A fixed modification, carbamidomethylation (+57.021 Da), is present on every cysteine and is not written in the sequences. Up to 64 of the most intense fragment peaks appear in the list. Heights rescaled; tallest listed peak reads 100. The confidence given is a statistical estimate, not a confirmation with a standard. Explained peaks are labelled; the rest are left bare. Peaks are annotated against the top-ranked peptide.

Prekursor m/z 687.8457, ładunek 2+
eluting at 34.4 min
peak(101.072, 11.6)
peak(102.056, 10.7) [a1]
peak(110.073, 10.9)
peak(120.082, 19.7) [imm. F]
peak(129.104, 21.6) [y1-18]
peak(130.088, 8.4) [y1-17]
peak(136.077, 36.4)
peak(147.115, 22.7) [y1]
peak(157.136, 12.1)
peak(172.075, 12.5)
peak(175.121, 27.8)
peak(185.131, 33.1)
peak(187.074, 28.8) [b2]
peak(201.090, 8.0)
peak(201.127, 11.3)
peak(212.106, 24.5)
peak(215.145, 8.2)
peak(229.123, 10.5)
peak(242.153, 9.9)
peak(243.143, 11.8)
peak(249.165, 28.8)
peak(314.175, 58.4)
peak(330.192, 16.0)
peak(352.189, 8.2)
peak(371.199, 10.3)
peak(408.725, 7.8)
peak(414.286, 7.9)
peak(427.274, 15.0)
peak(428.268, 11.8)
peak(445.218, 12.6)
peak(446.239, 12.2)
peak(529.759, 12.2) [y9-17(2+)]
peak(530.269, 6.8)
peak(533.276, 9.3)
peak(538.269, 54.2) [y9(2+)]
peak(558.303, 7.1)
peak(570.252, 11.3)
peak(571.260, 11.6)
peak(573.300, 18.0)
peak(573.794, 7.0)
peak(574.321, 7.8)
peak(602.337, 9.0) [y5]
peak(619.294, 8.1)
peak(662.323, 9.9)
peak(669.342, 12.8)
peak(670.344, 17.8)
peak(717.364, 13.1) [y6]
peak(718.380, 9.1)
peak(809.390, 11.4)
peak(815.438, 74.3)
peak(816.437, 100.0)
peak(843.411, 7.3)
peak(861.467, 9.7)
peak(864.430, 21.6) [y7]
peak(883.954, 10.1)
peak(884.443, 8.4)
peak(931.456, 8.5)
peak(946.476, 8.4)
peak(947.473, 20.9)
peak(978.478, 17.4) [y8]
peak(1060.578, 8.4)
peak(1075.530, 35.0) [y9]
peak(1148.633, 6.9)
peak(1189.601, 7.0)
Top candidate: EGLPNFDNNNIK (0.99)
Precursor mass error: +14.0 ppm; Explained intensity: 25%; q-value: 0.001; Protein match: DnaJ homolog subfamily B member 11 (DNAJB11, Q9UBS4); Specificity: one end was not made by the enzyme

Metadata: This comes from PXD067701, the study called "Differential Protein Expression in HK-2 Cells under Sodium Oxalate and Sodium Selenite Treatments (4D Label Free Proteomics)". Sample origin: Homo sapiens. Recorded for this sample: strain: HK-2; material: cells. Peptides were produced with trypsin as the protease. The mass spectrometer used was Q Exactive, with HCD as the fragmentation method.